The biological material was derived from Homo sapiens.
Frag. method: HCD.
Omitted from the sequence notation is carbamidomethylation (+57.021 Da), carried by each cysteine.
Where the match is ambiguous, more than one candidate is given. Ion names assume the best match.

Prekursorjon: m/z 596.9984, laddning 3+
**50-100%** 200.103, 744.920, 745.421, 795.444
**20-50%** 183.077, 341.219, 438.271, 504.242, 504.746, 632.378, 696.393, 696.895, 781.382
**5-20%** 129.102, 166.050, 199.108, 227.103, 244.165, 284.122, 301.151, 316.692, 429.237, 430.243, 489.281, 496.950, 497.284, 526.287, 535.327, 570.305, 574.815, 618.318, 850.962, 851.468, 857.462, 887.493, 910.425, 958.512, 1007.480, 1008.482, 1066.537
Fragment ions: 244.165 = y2, 341.219 = y3, 438.271 = y4, 535.327 = y5, 632.378 = y6, 316.692 = y6 2+, 887.493 = y9, 696.393 = y14 2+, 744.920 = y15 2+, 496.950 = y15 3+, 795.444 = y16 2+, 200.103 = b2, 301.151 = b3, 129.102 = y1-H2O, 850.962 = y17-NH3 2+, 183.077 = b2-NH3, 284.122 = b3-NH3, 570.305 = b12-H2O 2+, 199.108 = int. TP, 497.284 = y15 3+ iso1, 696.895 = y14 2+ iso1, 745.421 = y15 2+ iso1, 851.468 = y17-NH3 2+ iso1
Top candidate: AQTPPRPGPPSAPPPPPK
Match confidence: 99%
Other contenders: none
Mass error: +2.9 ppm | Bonds covered: 9 of 17 | Source protein: Epithelial sodium channel subunit delta (SCNN1D, P51172) | Protein's organism: Homo sapiens | Measured neutral mass: 1787.973 Da | Order taken from the database: A1-Q2, P5-P9, P10-A12, P17-K18